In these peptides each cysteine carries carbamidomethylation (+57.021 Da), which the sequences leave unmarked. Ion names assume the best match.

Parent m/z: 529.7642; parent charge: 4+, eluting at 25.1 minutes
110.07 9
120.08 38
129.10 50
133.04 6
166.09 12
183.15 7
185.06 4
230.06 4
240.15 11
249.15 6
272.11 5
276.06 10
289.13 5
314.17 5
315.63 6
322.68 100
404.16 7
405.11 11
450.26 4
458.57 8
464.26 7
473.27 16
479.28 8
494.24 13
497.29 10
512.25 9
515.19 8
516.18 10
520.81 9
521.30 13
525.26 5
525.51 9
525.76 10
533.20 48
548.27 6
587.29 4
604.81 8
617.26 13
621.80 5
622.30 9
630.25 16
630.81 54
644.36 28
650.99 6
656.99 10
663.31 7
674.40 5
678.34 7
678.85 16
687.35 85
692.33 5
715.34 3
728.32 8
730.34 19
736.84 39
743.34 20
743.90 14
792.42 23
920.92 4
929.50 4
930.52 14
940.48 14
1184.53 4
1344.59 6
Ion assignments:
| m/z | ion |
|---|---|
| 322.68 | y5^2+ |
| 687.35 | y12^2+ |
| 630.81 | y11^2+ |
| 533.20 | b4 |
| 736.84 | b13^2+ |
| 120.08 | Imm-F |
| 644.36 | y5 |
| 792.42 | y14^2+ |
| 743.34 | b6 |
| 630.25 | b5 |
| 678.85 | y12-NH3^2+ |
| 743.90 | y13^2+ |
| 166.09 | y1 |
| 405.11 | int CDE |
| 276.06 | int CD |
| 525.76 | precursor-NH3^4+ isotope |
| 516.18 | b4-NH3 |
| 110.07 | Imm-H |
| 622.30 | y11-NH3^2+ |
| 525.51 | precursor-NH3^4+ |
| 515.19 | b4-H2O |
| 479.28 | int HRGK |
| 728.32 | b13-NH3^2+ |
| 458.57 | y12^3+ |
| 678.34 | y12-H2O^2+ |
| 404.16 | b3 |
| 663.31 | y17^3+ |
| 650.99 | b17^3+ |
| 133.04 | Imm-C(cam) |
| 315.63 | b5^2+ |
| 525.26 | precursor-H2O^4+ |
| 314.17 | y5-NH3^2+ |
| 289.13 | b2 |
| 621.80 | y11-H2O^2+ |
| 272.11 | b2-NH3 |
| 587.29 | y10^2+ |
| 715.34 | a6 |
Proposed sequence: KCDEPILSNRSGDHRGKF - high
Modifications: only the fixed ones; Calculated mass: 2115.0280 Da; Share of listed intensity explained: 71%; Precursor neutral mass: 2115.028 Da; Residues whose order the peaks leave open: N9-D13, H14-K17

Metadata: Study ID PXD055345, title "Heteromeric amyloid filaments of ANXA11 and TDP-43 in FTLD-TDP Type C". Sample organism: Homo sapiens. Proteolysis: chymotrypsin. Which instrument and fragmentation? Q Exactive Plus and HCD.